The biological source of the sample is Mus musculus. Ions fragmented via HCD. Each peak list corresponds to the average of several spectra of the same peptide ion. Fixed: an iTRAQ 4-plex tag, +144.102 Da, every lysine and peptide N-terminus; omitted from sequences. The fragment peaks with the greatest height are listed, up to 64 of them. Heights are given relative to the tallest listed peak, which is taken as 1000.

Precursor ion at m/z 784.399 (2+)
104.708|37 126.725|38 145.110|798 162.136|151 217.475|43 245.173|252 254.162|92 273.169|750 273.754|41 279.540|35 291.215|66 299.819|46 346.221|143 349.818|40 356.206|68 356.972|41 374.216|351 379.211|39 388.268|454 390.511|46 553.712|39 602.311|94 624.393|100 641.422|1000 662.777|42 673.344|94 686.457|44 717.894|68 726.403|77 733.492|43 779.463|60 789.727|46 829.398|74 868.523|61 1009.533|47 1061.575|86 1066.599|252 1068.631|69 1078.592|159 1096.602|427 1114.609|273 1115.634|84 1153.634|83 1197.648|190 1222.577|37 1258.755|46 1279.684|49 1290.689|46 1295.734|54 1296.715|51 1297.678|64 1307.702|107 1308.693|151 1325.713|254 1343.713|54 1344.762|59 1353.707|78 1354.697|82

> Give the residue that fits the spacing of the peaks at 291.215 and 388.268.
The separation is 97.053, consistent with proline (P) at residue mass 97.053.

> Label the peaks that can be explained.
{"641.42": "y4", "145.11": "whole tag", "273.17": "b1", "388.27": "y2", "1096.60": "y9-H3PO4", "374.22": "b2", "245.17": "a1", "1197.65": "y10-H3PO4", "346.22": "a2", "624.39": "y4-NH3", "602.31": "b4", "673.34": "b5", "254.16": "internal PR", "829.40": "b7-H3PO4", "356.21": "b2-H2O", "291.22": "y1"}

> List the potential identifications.
QTPMASS(+79.97)PRPK (90%); or QTPMAS(+79.97)SPRPK (10%)

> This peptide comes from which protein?
Heterochromatin protein 1-binding protein 3 (Hp1bp3, Q3TEA8), residues 152 to 162.

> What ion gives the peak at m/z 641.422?
That peak, m/z 641.422, is y4: the last 4 residues (PRPK), charge 1+.